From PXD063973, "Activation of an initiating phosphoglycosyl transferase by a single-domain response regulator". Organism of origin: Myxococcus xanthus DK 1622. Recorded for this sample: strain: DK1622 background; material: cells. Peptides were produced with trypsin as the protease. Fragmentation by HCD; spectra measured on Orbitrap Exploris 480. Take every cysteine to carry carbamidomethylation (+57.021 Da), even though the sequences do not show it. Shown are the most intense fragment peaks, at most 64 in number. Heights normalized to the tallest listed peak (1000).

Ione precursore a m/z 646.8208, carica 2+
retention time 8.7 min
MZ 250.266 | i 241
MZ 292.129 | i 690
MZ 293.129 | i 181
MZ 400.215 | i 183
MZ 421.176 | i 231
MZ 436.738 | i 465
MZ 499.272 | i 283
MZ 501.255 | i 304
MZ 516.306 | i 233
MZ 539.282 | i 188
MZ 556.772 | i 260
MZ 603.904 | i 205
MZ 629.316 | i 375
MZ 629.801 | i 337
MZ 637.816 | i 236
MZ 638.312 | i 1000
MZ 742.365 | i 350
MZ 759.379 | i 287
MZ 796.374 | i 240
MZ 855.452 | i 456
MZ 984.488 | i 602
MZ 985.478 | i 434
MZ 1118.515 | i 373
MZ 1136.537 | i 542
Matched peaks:
516.306: y4
759.379: y6 +NE
436.738: y7^2+ +L
501.255: y8^2+ +E
292.129: b2 +YQ
421.176: b3 +E
1118.515: b9
499.272: y4-17
742.365: y6-17
855.452: y7-17
984.488: y8-17
556.772: y9-17^2+
637.816: precursor-18^2+
638.312: precursor-17^2+
Proposed peptide: YQELNEANRR (99%)
Formula: C53H85N19O19
Bond coverage: 5 of 9
Protein's organism: Myxococcus xanthus